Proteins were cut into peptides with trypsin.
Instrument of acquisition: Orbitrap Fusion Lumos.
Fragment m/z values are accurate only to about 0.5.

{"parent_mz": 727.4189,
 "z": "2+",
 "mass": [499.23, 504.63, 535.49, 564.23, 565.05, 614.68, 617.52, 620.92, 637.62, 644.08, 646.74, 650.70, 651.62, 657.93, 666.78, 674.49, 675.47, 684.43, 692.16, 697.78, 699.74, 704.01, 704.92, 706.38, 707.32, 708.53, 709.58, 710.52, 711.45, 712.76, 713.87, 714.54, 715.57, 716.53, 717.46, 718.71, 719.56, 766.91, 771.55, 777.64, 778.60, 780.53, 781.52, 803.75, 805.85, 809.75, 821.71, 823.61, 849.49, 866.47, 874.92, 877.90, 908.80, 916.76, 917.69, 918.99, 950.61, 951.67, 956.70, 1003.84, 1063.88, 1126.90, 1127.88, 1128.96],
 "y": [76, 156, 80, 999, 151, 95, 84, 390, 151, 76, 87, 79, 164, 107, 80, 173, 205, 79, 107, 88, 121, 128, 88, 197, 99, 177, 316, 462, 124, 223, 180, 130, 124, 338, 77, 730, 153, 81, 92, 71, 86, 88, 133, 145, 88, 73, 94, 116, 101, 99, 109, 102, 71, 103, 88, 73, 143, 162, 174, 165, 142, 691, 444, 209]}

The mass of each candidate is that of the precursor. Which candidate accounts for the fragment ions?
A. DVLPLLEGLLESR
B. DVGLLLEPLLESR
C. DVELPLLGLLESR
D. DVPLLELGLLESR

DVLPLLEGLLESR (A). Matched fragment ions of the b and y series: 11 for A, 7 for B, 7 for C and 7 for D.

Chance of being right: 98%
Assignments: 504.63 [y4], 564.23 [y10(2+)], 617.52 [y5], 651.62 [b6], 674.49 [y6], 718.71 [parent-18(2+)], 780.53 [b7], 803.75 [y7], 809.75 [a8], 916.76 [y8], 950.61 [b9], 1063.88 [b10], 1126.90 [y10], 1127.88 [y10+i]